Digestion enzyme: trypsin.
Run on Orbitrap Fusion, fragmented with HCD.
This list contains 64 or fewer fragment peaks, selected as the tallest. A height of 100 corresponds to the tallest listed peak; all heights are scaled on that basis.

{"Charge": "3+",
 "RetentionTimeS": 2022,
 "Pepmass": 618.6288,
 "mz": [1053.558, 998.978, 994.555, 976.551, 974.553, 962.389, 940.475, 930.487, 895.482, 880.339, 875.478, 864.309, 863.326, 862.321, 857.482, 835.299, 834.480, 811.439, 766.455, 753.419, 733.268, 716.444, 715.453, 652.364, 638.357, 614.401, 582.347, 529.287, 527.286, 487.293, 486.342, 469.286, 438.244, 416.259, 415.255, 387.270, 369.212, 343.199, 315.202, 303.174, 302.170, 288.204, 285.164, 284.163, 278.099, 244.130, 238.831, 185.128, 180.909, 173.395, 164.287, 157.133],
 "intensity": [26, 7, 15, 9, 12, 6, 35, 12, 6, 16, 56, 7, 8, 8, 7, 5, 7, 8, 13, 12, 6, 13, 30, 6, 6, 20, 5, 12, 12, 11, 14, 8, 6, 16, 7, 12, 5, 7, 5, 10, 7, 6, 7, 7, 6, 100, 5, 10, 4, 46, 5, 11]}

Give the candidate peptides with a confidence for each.
TNEDADSFVC(cam)TQVVLR [99%]

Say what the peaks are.
y2 at 288.204 | y3 at 387.270 | y4 at 486.342 | y5 at 614.401 | y6 at 715.453 | y7 at 875.478 | y7^2 at 438.244 | y8 at 974.553 | b7 at 733.268 | b8 at 880.339 | y7-H2O at 857.482 | b8-H2O at 862.321 | b9-NH3 at 962.389 | b8-H2O M+1 at 863.326

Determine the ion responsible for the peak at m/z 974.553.
m/z 974.553, ion y8, the last 8 residues (VCTQVVLR), charge 1+.